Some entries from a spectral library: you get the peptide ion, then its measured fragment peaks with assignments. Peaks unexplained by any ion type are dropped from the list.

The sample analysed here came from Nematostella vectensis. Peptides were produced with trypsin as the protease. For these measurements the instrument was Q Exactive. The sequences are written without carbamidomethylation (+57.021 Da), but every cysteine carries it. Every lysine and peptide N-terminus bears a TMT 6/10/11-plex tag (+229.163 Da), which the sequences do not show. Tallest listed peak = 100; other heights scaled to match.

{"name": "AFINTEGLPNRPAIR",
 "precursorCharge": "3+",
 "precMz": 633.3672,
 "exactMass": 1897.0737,
 "ions": [[102.055,20,"immonium E"],[112.087,10,"immonium R-NH3"],[120.080,15,"immonium F"],[157.108,4,"y1-H2O"],[175.118,100,"y1"],[230.169,76,"cleaved tag"],[273.211,12,"a1"],[301.206,24,"b1"],[420.280,4,"a2"],[439.264,4,"y4-NH3"],[448.274,30,"b2"],[456.291,27,"y4"],[533.363,5,"a3"],[561.358,26,"b3"],[675.400,28,"b4"],[709.408,11,"y6-NH3"],[758.436,12,"b5-H2O"],[776.448,17,"b5"],[805.943,9,"b13^2"],[806.460,22,"y7-NH3"],[823.487,17,"y7"],[887.477,6,"b6-H2O"],[905.489,14,"b6"],[944.497,5,"b7-H2O"],[962.511,30,"b7"],[976.566,10,"y9-NH3"],[993.592,50,"y9"],[1075.593,7,"b8"],[1320.700,6,"y12-NH3"],[1337.720,7,"y12"],[1442.791,6,"b11"],[1450.805,5,"y13"],[1597.874,12,"y14"]]}
Estimated confidence: 0.99